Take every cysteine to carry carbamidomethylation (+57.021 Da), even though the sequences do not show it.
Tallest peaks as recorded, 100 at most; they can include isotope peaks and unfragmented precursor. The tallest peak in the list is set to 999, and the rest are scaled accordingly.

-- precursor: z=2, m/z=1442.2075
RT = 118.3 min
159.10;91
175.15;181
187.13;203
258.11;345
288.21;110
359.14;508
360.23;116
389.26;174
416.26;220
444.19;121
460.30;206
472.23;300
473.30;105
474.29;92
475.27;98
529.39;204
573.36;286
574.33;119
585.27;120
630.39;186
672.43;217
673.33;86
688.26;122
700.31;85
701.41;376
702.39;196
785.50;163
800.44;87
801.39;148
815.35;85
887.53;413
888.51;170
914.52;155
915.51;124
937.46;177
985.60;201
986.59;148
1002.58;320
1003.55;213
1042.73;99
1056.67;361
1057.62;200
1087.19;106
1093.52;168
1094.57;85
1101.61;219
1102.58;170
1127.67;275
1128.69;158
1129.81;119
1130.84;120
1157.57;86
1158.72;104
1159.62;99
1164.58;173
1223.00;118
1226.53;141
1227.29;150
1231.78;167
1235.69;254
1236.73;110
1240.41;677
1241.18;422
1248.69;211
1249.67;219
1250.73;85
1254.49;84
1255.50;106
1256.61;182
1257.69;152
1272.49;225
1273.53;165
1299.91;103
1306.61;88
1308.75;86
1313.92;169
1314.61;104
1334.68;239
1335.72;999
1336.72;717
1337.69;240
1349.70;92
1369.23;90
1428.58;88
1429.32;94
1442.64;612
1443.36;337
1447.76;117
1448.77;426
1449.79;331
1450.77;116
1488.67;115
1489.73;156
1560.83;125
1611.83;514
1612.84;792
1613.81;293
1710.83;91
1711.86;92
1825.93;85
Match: DDQILDEDDNVYISFVDSVATLQIR, probability 90%
Theoretical neutral mass: 2882.3822 Da
Mass error: +6.3 ppm
Share of listed intensity explained: 41%
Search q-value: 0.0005
Protein: Titin (TTN, Q8WZ42)
Protein positions: 6011-6035
Neutral mass: 2882.400 Da
Stretches of unproven order: D1-Q3, E7-N10
Peak assignments: 175.15 -> y1 | 288.21 -> y2 | 359.14 -> b3 | 360.23 -> b3 iso1 | 416.26 -> y3 | 444.19 -> a4 | 472.23 -> b4 | 473.30 -> b4 iso1 | 529.39 -> y4 | 585.27 -> b5 | 630.39 -> y5 | 700.31 -> b6 | 701.41 -> y6 | 702.39 -> y6 iso1 | 800.44 -> y7 | 801.39 -> a7 | 887.53 -> y8 | 888.51 -> y8 iso1 | 1002.58 -> y9 | 1003.55 -> y9 iso1 | 1101.61 -> y10 | 1102.58 -> y10 iso1 | 1248.69 -> y11 | 1254.49 -> b11-H2O | 1255.50 -> b11-NH3 | 1272.49 -> b11 | 1273.53 -> b11 iso1 | 1335.72 -> y12 | 1336.72 -> y12 iso1 | 1448.77 -> y13 | 1449.79 -> y13 iso1 | 1611.83 -> y14 | 1710.83 -> y15 | 1711.86 -> y15 iso1

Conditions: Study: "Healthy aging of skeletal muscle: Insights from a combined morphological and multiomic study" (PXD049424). The sample material stems from Homo sapiens. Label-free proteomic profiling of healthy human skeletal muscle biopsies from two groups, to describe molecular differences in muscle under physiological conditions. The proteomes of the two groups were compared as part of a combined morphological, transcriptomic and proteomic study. Conditions of this sample: material: skeletal muscle biopsy; clinical group: healthy (no neuromuscular disorder); extract: whole tissue protein lysate, tryptic digest. Proteolytic enzyme: trypsin. Peptides were fragmented with HCD and the spectra were recorded on Orbitrap Fusion Lumos. Expect fragment mass errors of up to 0.5 m/z.